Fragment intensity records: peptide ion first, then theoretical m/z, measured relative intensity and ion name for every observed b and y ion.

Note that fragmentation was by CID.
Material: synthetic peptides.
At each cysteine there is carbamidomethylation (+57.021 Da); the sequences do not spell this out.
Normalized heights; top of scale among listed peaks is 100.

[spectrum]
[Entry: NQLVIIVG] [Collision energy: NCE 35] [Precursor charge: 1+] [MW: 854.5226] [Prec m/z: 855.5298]
| 356.193 | 7 | "b3+"
| 455.261 | 13 | "b4+"
| 568.345 | 23 | "b5+"
| 681.429 | 50 | "b6+"
| 780.498 | 100 | "b7+"

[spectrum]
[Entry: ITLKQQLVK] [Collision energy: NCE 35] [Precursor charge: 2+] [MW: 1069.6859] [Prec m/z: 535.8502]
| 215.139 | 10 | "b2+"
| 246.181 | 10 | "y2+"
| 356.721 | 5 | "b6++"
| 359.265 | 8 | "y3+"
| 372.242 | 8 | "y6++"
| 413.263 | 8 | "b7++"
| 428.784 | 83 | "y7++"
| 456.318 | 5 | "b4+"
| 462.797 | 5 | "b8++"
| 479.308 | 100 | "y8++"
| 487.324 | 10 | "y4+"
| 584.377 | 5 | "b5+"
| 615.382 | 52 | "y5+"
| 712.435 | 8 | "b6+"
| 743.477 | 43 | "y6+"
| 825.519 | 25 | "b7+"
| 856.561 | 45 | "y7+"
| 924.588 | 32 | "b8+"
| 957.609 | 5 | "y8+"

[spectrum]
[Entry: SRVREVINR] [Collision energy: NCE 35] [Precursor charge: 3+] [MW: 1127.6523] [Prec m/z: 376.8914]
| 175.119 | 46 | "y1+"
| 201.627 | 9 | "y3++"
| 244.140 | 14 | "b2+"
| 250.159 | 31 | "b4++"
| 251.161 | 3 | "y4++"
| 289.162 | 29 | "y2+"
| 314.680 | 39 | "b5++"
| 315.682 | 12 | "y5++"
| 343.209 | 58 | "b3+"
| 364.214 | 19 | "b6++"
| 393.733 | 11 | "y6++"
| 402.246 | 63 | "y3+"
| 420.756 | 29 | "b7++"
| 443.267 | 100 | "y7++"
| 477.778 | 52 | "b8++"
| 499.310 | 4 | "b4+"
| 501.314 | 31 | "y4+"
| 521.317 | 8 | "y8++"
| 630.357 | 15 | "y5+"

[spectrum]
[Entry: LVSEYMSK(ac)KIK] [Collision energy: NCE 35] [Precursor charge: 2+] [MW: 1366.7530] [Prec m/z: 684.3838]
| 213.160 | 3 | "b2+"
| 260.197 | 5 | "y2+"
| 300.192 | 2 | "b3+"
| 388.292 | 4 | "y3+"
| 429.234 | 3 | "b4+"
| 470.270 | 9 | "y7++"
| 490.742 | 1 | "b8++"
| 534.792 | 6 | "y8++"
| 554.789 | 24 | "b9++"
| 558.397 | 7 | "y4+"
| 578.308 | 100 | "y9++"
| 592.298 | 6 | "b5+"
| 627.842 | 16 | "y10++"
| 645.429 | 18 | "y5+"
| 723.338 | 2 | "b6+"
| 776.470 | 19 | "y6+"
| 810.370 | 2 | "b7+"
| 939.533 | 25 | "y7+"
| 980.476 | 6 | "b8+"
| 1068.576 | 7 | "y8+"
| 1108.571 | 16 | "b9+"
| 1155.608 | 47 | "y9+"
| 1221.655 | 22 | "b10+"
| 1254.676 | 1 | "y10+"

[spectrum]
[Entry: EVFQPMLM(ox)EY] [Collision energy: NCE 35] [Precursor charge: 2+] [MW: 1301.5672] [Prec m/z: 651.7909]
| 229.118 | 5 | "b2+"
| 311.124 | 4 | "y2+"
| 376.187 | 8 | "b3+"
| 458.159 | 37 | "y3+"
| 504.245 | 49 | "b4+"
| 571.243 | 15 | "y4+"
| 702.284 | 1 | "y5+"
| 732.339 | 11 | "b6+"
| 799.336 | 100 | "y6+"
| 845.423 | 34 | "b7+"
| 927.395 | 10 | "y7+"
| 992.458 | 21 | "b8+"
| 1074.464 | 2 | "y8+"
| 1121.501 | 17 | "b9+"

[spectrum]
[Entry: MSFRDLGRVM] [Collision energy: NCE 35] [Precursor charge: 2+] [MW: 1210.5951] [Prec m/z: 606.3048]
| 219.080 | 3 | "b2+"
| 249.127 | 4 | "y2+"
| 366.148 | 1 | "b3+"
| 405.228 | 3 | "y3+"
| 423.734 | 5 | "y7++"
| 462.249 | 12 | "y4+"
| 482.245 | 77 | "b8++"
| 497.269 | 8 | "y8++"
| 522.249 | 12 | "b4+"
| 531.779 | 33 | "b9++"
| 540.785 | 88 | "y9++"
| 575.333 | 100 | "y5+"
| 637.276 | 80 | "b5+"
| 690.360 | 20 | "y6+"
| 750.360 | 6 | "b6+"
| 807.382 | 6 | "b7+"
| 1062.551 | 2 | "b9+"

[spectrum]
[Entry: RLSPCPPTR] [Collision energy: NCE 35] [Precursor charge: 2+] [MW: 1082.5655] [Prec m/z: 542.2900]
| 175.119 | 18 | "y1+"
| 270.192 | 6 | "b2+"
| 276.167 | 4 | "y2+"
| 307.658 | 1 | "b5++"
| 356.184 | 10 | "b6++"
| 357.224 | 16 | "b3+"
| 364.181 | 5 | "y6++"
| 373.219 | 2 | "y3+"
| 407.697 | 4 | "y7++"
| 454.277 | 11 | "b4+"
| 455.234 | 4 | "b8++"
| 464.239 | 6 | "y8++"
| 470.272 | 31 | "y4+"
| 614.308 | 100 | "b5+"
| 630.303 | 2 | "y5+"
| 711.361 | 10 | "b6+"
| 727.356 | 37 | "y6+"
| 814.388 | 45 | "y7+"
| 909.461 | 41 | "b8+"
| 927.472 | 48 | "y8+"

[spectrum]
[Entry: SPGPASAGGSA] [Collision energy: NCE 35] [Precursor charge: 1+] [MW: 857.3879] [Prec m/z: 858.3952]
| 362.167 | 1 | "y5+"
| 410.203 | 8 | "b5+"
| 449.199 | 5 | "y6+"
| 497.235 | 6 | "b6+"
| 520.236 | 2 | "y7+"
| 568.273 | 14 | "b7+"
| 617.289 | 12 | "y8+"
| 625.294 | 10 | "b8+"
| 674.310 | 100 | "y9+"
| 682.315 | 13 | "b9+"
| 769.348 | 19 | "b10+"
| 771.363 | 10 | "y10+"